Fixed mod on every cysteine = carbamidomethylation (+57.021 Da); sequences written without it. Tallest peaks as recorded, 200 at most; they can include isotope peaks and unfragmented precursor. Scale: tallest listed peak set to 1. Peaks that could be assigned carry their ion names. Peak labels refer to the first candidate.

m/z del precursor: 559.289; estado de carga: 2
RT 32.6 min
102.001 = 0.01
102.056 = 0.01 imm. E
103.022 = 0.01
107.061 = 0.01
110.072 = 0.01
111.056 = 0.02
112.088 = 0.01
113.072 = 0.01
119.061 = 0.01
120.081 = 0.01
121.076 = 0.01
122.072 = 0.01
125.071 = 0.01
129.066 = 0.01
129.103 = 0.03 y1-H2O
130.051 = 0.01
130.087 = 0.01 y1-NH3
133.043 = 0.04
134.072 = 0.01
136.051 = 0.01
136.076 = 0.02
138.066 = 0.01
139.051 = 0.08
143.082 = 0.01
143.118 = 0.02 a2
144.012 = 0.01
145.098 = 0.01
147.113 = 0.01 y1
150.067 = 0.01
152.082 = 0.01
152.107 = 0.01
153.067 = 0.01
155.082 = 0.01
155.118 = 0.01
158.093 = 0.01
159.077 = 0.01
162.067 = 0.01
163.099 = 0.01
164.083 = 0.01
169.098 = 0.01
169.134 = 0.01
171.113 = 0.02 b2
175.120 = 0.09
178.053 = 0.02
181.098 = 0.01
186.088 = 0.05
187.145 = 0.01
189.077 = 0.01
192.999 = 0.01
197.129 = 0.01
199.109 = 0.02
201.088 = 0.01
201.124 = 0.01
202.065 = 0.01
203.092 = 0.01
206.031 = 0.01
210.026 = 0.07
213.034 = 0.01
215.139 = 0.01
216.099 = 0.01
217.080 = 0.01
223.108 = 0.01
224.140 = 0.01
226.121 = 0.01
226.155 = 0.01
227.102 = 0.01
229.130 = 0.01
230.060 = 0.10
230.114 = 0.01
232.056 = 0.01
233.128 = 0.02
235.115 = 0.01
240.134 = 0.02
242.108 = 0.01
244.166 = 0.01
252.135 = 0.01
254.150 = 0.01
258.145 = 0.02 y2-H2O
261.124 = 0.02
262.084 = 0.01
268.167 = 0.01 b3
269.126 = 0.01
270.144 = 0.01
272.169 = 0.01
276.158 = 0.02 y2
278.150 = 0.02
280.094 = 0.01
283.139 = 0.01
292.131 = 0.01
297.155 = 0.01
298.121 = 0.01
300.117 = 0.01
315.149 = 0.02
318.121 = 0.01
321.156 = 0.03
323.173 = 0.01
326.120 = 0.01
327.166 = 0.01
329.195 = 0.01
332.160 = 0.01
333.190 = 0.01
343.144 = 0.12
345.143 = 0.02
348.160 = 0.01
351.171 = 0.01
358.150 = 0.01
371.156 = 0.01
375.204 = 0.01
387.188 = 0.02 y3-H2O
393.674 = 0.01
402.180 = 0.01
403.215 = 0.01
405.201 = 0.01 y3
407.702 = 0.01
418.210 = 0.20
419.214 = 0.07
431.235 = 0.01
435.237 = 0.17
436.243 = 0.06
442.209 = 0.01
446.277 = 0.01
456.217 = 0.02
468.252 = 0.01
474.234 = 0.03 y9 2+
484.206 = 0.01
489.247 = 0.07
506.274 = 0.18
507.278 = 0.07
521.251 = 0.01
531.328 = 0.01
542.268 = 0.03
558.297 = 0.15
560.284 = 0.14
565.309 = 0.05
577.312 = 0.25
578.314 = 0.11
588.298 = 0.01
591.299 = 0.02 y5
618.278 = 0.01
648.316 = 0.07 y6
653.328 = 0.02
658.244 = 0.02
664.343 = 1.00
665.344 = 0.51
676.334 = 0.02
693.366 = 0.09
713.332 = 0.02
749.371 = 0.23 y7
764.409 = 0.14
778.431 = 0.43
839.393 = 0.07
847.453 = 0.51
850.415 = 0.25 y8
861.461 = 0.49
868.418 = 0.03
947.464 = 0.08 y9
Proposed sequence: GLPTTGSVEEK
Match probability: 90%
Bonds covered: 8 of 10
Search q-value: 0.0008
Source protein: CR057 protein (CHLRE_03g172300v5, Q84X74)
Position in protein: 339-349
Protein's organism: Chlamydomonas reinhardtii
Neutral mass: 1116.563 Da
Order not fixed by the main ion series: G1-L2, S7-V8

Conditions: Sample species: Chlamydomonas reinhardtii. Sample details: material: isolated lipid droplets; treatment: nitrogen starvation; genotype: abhd1-1 knockout. Digestion protease: trypsin. Spectra from Q Exactive HF.